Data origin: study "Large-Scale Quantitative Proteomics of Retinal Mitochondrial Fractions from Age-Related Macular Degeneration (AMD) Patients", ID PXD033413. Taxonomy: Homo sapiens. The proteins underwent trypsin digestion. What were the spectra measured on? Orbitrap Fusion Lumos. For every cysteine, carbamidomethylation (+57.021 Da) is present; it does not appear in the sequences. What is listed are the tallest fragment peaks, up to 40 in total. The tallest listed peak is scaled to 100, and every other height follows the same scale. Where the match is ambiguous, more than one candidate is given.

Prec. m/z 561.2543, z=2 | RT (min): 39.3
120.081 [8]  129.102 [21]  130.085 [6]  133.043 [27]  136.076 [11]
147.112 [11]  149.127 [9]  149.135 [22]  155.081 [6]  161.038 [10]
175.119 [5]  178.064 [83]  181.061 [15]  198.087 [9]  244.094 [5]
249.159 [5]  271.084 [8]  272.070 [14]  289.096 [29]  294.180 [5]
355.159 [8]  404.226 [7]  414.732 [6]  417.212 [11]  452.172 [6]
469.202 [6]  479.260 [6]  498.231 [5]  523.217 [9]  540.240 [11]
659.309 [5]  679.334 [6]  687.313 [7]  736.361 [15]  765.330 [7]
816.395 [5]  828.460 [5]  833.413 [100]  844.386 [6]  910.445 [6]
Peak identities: 147.112 (y1) | 294.180 (y2) | 479.260 (y4) | 679.334 (y6) | 736.361 (y7) | 833.413 (y8) | 417.212 (y8++) | 289.096 (b2) | 129.102 (y1-H2O) | 130.085 (y1-NH3) | 271.084 (b2-H2O) | 272.070 (b2-NH3) | 133.043 (a1) | 155.081 (int. PG) | 244.094 (int. EN) | 355.159 (int. PGAE) | 469.202 (int. PGAEN) | 540.240 (int. PGAENA) | 120.081 (imm(F))
ID: CQPGAENAFK
Confidence: very high
Modified residues: only the fixed ones | Monoisotopic mass: 1120.4971 Da | Error: -2.8 ppm | Cleavages seen: 6 of 9 | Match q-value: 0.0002 | Cleavage: one end was not made by the enzyme | Residues whose order the peaks leave open: C1-Q2, A5-E6, N7-A8